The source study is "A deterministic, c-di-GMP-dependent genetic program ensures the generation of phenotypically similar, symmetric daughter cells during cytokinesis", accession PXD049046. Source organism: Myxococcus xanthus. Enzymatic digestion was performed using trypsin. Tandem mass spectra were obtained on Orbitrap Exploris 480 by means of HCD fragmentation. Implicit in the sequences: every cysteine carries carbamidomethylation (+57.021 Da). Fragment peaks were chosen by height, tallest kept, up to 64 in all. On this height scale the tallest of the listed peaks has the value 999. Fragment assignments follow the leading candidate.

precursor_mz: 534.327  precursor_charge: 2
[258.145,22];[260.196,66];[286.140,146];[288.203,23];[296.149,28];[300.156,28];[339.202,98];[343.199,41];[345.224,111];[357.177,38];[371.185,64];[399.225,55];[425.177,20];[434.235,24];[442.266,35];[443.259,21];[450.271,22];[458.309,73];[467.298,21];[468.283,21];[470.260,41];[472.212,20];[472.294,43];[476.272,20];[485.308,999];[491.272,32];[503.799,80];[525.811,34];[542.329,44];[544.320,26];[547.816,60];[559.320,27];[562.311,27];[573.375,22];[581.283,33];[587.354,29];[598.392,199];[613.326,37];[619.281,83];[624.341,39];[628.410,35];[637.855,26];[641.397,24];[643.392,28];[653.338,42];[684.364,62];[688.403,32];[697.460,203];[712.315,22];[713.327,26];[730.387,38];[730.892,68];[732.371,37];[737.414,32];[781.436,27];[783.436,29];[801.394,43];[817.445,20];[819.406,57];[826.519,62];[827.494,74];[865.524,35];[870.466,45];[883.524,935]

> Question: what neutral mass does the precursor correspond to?
1066.639 Da, from (m/z − 1.00728) × 2.

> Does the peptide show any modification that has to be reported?
None to report.

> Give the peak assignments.
ion	m/z
y2	260.196
int GEV	286.140
int IGE	300.156
int IPQ	339.202
int IGEV	399.225
y8^2	442.266
y4-H2O	467.298
y4-NH3	468.283
b5	470.260
y4	485.308
precursor-NH3^2	525.811
y5	598.392
y6	697.460
y8	883.524

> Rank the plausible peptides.
AIGEVIPQLK
Confidence in the match: very high, 99%

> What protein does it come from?
Glyceraldehyde-3-phosphate dehydrogenase (BHS09_13545, A0A4Y6ATE4), residues 216 to 225; number of other genes with the same peptide: 1.

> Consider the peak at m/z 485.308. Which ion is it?
It is y4 at m/z 485.308: the last 4 residues (PQLK), charge 1+.

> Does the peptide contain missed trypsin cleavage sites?
Missed sites: 0.

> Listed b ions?
b5.